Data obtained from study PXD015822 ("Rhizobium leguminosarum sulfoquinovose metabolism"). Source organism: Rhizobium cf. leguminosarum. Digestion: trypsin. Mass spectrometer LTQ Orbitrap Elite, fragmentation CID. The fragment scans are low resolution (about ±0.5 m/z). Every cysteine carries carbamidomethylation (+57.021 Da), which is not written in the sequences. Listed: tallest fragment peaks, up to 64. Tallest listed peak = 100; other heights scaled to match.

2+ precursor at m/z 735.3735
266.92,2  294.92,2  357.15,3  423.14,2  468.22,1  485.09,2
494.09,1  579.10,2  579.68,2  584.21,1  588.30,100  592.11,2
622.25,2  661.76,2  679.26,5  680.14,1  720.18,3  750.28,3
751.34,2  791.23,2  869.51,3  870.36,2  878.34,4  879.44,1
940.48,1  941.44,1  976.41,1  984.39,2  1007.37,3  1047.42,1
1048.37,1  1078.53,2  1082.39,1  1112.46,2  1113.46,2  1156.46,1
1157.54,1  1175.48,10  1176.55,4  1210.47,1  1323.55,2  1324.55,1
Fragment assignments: 423.14 (y(3) +YLK); 622.25 (y(6) +GAA); 679.26 (y(7) +G); 750.28 (y(8) +A); 878.34 (y(9) +Q); 1007.37 (y(10) +E); 1175.48 (y(12) +PA); 588.30 (y(12)^2+); 661.76 (y(13)^2+ +F); 294.92 (b(2) +FF); 720.18 (b(6)); 791.23 (b(7) +A); 1210.47 (b(12)); 1323.55 (b(13) +L); 680.14 (y(7) isotope); 751.34 (y(8) isotope); 879.44 (y(9) isotope); 1176.55 (y(12) isotope); 1324.55 (b(13) isotope)
Leading candidate: FFPAEQAGGAAYLK, 0.99
PTMs: none | Chemical formula: C70H100N16O19 | Theoretical neutral mass: 1468.7351 Da | Error: -1.8 ppm | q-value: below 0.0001 | Measured neutral mass: 1468.732 Da